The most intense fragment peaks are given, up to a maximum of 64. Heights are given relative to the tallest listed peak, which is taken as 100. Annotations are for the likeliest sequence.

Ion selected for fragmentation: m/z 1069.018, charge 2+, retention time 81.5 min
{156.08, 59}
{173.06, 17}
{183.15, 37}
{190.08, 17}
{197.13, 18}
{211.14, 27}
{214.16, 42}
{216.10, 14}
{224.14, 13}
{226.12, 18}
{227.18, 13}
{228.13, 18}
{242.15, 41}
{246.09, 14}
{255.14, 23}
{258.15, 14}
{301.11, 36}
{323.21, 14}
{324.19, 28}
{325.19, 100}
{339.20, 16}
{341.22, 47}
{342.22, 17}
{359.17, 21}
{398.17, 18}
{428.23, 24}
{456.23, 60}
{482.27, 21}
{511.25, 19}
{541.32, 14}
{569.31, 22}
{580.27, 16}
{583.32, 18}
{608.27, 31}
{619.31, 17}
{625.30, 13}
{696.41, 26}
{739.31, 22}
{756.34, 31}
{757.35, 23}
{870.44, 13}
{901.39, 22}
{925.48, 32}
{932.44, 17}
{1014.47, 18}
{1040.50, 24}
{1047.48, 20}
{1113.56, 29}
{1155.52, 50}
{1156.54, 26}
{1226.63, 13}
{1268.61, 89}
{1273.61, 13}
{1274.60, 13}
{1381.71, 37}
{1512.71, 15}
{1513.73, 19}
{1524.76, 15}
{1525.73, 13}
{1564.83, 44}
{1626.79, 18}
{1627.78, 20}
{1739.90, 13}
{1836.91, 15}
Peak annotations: y1 156.08; y2 255.14; y4 482.27; y5 583.32; y6 696.41; y9 925.48; y10 1040.50; y11 1155.52; y12 1268.61; y13 1381.71; y15 1626.79; y16++ 870.44; y17 1836.91; b2 173.06; b3 301.11; b4 398.17; b5 511.25; b6 625.30; b7 756.34; b6-NH3 608.27; b7-NH3 739.31; internal PLN 325.19; internal QPL 339.20; internal LNM 359.17; internal PLNM 456.23; internal PLNMI 569.31
Sequence: DGQPLNMILDDGGDLTNLVH
Probability: 99%
Modified residues: none
Formula: C90H145N25O33S
Monoisotopic mass: 2136.0157 Da
Bond coverage: 15 of 19
Measured neutral mass: 2136.021 Da
Peptide ends: one end was not made by the enzyme
Order taken from the database: D1-G2, G12-D14, N17-L18

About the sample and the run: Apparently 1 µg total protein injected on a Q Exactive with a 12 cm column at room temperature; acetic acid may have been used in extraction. The proteins underwent trypsin digestion. Fragmentation technique: HCD.